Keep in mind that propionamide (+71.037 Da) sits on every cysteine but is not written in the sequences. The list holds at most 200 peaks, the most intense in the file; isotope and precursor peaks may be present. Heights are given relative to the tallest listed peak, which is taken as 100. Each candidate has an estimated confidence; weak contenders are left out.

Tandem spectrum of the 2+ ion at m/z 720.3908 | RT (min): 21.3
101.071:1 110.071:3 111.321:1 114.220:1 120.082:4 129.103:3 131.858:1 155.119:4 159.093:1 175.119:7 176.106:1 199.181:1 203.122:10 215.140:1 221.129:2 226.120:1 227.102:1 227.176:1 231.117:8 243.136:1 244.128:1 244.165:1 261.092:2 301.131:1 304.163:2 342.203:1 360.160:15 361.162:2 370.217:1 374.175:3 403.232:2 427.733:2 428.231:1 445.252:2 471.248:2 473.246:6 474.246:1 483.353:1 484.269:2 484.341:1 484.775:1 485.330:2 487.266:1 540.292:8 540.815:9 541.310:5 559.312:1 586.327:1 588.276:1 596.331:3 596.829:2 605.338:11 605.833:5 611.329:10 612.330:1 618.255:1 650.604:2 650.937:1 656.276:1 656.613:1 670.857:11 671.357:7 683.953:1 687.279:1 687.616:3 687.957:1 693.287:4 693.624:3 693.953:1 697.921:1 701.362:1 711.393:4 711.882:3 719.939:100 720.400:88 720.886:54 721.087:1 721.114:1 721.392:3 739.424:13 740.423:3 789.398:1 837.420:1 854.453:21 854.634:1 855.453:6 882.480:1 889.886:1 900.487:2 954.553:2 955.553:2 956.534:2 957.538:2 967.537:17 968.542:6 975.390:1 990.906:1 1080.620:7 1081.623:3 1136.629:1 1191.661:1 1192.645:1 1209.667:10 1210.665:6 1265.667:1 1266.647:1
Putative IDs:
#1 VMELLDKAHVER (firm)
Monoisotopic mass: 1438.7602 Da
Error: +4.7 ppm
Explained intensity: 44%
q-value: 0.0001
Observed mass: 1438.767 Da
Residues the ladder does not order: none
Labelled peaks:
- 110.071: immonium H
- 175.119: y1
- 199.181: LL-CO internal
- 203.122: a2
- 215.140: EL-CO internal
- 227.176: LL internal
- 231.117: b2
- 243.136: EL internal
- 244.128: DK internal
- 261.092: ME internal
- 304.163: y2
- 342.203: LLD internal
- 360.160: b3
- 361.162: b3 13C
- 370.217: y6^2
- 374.175: MEL internal
- 403.232: y3
- 427.733: y7^2
- 428.231: y7^2 13C
- 445.252: a4
- 471.248: ELLD internal
- 473.246: b4
- 474.246: b4 13C
- 484.269: y8^2
- 484.775: y8^2 13C
- 540.292: y4
- 540.815: y9^2
- 586.327: b5
- 596.331: y10-H2O^2
- 596.829: y10-H2O^2 13C
- 605.338: y10^2
- 611.329: y5
- 612.330: y5 13C
- 670.857: y11^2
- 671.357: y11^2 13C
- 701.362: b6
- 711.393: precursor-H2O^2
- 711.882: precursor-NH3^2
- 739.424: y6
- 740.423: y6 13C
- 837.420: y7-NH3
- 854.453: y7
- 855.453: y7 13C
- 882.480: b8-H2O
- 900.487: b8
- 967.537: y8
- 968.542: y8 13C
- 1080.620: y9
- 1081.623: y9 13C
- 1136.629: b10
- 1191.661: y10-H2O
- 1192.645: y10-NH3
- 1209.667: y10
- 1210.665: y10 13C
- 1265.667: b11

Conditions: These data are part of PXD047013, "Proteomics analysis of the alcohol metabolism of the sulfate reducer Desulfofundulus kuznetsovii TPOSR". The sample was obtained from Desulfofundulus sp. TPOSR. The sample: strain: TPOSR (DSM 110707); genome: GCF_011393055.1; material: cells; treatment: lactate (20 mM) as electron donor; time: mid-exponential phase. Proteolytic enzyme: trypsin. The instrument was Orbitrap Exploris 480, and the fragmentation method was HCD.